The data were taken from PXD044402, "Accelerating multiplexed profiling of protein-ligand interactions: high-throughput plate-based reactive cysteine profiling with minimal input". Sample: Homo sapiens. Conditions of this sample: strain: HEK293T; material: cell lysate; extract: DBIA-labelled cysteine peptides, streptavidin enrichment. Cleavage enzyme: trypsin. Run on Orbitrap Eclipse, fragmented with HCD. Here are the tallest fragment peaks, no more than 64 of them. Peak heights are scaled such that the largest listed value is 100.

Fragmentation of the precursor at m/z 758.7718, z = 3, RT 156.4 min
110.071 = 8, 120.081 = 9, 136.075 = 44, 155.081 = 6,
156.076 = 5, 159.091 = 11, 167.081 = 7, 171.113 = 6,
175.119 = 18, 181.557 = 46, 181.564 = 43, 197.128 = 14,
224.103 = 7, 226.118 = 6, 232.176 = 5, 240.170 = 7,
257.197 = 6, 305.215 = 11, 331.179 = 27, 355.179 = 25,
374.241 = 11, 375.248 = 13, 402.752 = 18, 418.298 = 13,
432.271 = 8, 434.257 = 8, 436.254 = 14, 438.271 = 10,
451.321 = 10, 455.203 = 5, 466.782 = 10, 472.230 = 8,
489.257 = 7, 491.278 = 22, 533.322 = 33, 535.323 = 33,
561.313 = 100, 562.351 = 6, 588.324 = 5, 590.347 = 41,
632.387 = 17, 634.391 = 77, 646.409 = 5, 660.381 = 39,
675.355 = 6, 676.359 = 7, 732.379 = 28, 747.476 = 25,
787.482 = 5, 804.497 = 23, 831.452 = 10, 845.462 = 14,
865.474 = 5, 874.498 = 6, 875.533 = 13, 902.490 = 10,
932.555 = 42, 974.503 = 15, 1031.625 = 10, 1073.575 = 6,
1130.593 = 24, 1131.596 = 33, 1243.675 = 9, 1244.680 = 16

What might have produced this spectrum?
(tmtpro)-MVVIGAGVIGVELGSVWQR
Confidence in the match: secure

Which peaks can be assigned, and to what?
159.091 immonium W | 175.119 y1 | 305.215 whole tag | 436.254 b1 | 472.230 y3-NH3 | 489.257 y3 | 535.323 b2 | 588.324 y4 | 634.391 b3 | 675.355 y5 | 732.379 y6 | 747.476 b4 | 804.497 b5 | 845.462 y7 | 875.533 b6 | 932.555 b7 | 974.503 y8 | 1031.625 b8 | 1073.575 y9 | 1130.593 y10 | 1131.596 y10 iso1 | 1243.675 y11

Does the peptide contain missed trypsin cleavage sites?
Count: 0.